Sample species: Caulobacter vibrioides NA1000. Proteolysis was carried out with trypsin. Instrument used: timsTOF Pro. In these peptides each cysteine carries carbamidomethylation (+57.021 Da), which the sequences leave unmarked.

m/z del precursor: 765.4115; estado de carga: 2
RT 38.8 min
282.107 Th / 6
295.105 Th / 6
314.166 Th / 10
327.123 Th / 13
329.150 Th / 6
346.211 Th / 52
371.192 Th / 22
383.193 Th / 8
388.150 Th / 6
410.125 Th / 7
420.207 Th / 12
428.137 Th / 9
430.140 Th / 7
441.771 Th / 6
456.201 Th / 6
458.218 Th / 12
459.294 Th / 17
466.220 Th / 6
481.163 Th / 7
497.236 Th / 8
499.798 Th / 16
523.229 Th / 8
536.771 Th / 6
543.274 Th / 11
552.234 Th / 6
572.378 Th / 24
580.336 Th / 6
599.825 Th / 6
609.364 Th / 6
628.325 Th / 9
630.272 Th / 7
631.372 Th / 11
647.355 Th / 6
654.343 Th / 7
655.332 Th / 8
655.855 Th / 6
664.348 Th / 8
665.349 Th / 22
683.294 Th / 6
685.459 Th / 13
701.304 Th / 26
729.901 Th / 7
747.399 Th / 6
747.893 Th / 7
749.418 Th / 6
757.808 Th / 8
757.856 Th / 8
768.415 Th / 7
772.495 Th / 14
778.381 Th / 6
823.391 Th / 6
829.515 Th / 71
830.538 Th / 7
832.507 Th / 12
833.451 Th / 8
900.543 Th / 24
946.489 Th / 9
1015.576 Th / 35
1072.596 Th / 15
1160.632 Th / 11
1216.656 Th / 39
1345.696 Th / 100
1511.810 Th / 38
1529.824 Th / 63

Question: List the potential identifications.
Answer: ALEGSGDAGSLLLGAAK (confidence 99%)

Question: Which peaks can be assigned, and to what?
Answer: 314.166 -> b_3, 346.211 -> y_4, 371.192 -> b_4, 441.771 -> y_10-18^2+, 458.218 -> b_5, 459.294 -> y_5, 497.236 -> b_6-18, 572.378 -> y_6, 599.825 -> y_14-18^2+, 630.272 -> b_7, 664.348 -> y_15-18^2+, 683.294 -> b_8-18, 685.459 -> y_7, 701.304 -> b_8, 729.901 -> y_16^2+, 772.495 -> y_8, 829.515 -> y_9, 900.543 -> y_10, 1015.576 -> y_11, 1072.596 -> y_12, 1216.656 -> y_14, 1345.696 -> y_15, 1529.824 -> prec

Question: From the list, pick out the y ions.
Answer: y4, y5, y6, y7, y8, y9, y10, y11, y12, y14, y15 and y16.

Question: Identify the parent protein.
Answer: Universal stress protein family (CCNA_01519, A0A0H3C898), residues 213 to 229.